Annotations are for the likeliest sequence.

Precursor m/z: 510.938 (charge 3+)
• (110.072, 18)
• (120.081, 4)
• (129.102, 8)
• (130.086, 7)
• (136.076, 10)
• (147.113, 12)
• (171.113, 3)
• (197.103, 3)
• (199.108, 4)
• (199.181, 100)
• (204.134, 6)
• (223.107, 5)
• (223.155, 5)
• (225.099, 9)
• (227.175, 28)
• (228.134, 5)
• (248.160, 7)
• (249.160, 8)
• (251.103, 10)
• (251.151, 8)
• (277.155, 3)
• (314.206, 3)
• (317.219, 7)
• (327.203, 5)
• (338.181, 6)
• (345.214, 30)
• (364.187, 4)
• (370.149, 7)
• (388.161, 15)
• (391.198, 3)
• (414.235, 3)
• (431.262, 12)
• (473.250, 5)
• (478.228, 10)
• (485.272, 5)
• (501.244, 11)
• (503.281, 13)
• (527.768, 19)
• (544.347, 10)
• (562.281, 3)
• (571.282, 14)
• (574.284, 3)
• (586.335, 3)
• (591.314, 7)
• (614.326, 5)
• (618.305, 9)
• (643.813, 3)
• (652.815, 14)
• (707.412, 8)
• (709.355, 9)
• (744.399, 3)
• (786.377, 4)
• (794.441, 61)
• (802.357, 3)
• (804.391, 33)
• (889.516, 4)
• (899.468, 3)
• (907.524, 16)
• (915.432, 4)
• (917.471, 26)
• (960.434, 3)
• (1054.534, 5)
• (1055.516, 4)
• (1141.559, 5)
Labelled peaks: 147.113 is y1, 248.160 is y2, 345.214 is y3, 503.281 is y5, 618.305 is y6, 804.391 is y7, 917.471 is y8, 1054.534 is y9, 527.768 is y9^2, 1141.559 is y10, 571.282 is y10^2, 652.815 is y11^2, 709.355 is y12^2, 227.175 is b2, 614.326 is b5, 129.102 is y1-18, 130.086 is y1-17, 327.203 is y3-18, 485.272 is y5-18, 786.377 is y7-18, 899.468 is y8-18, 562.281 is y10-18^2, 643.813 is y11-18^2, 199.181 is a2, 586.335 is a5, 171.113 is int TP-28, 197.103 is int SH-28, 199.108 is int TP, 223.107 is int YS-28, 223.155 is int HL-28, 225.099 is int SH, 249.160 is int LY-28, 251.103 is int YS, 251.151 is int HL, 277.155 is int LY, 338.181 is int SHL, 364.187 is int LYS, 370.149 is int YSH-18, 388.161 is int YSH, 501.244 is int LYSH, 110.072 is immonium H, 136.076 is immonium Y
Suggested sequence: ILYSHLWDGTPTK
How sure: 99%
Modifications: none | Formula: C72H107N17O20 | Calculated monoisotopic mass: 1529.7878 Da | Explained intensity: 73% | Bonds covered: 11 of 12 | Residues whose order the peaks leave open: G9-T10
Further peaks fit a co-eluting peptide: ILSYINIGK [z=2] - 204.134 is y2, 314.206 is b3, 317.219 is y3, 431.262 is y4, 544.347 is y5, 794.441 is y7, 907.524 is y8

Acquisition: The sample is from Maribacter sp. MAR_2009_72. The sample: strain: MAR_2009_72 (DSM 29384); material: cells; medium: HaHa_100V with 0.3 g/L casamino acids; treatment: galactose; dose: 2 g/L; time: harvest at OD600 0.25. The digesting enzyme was trypsin. Spectra from Q Exactive HF, fragmentation method HCD.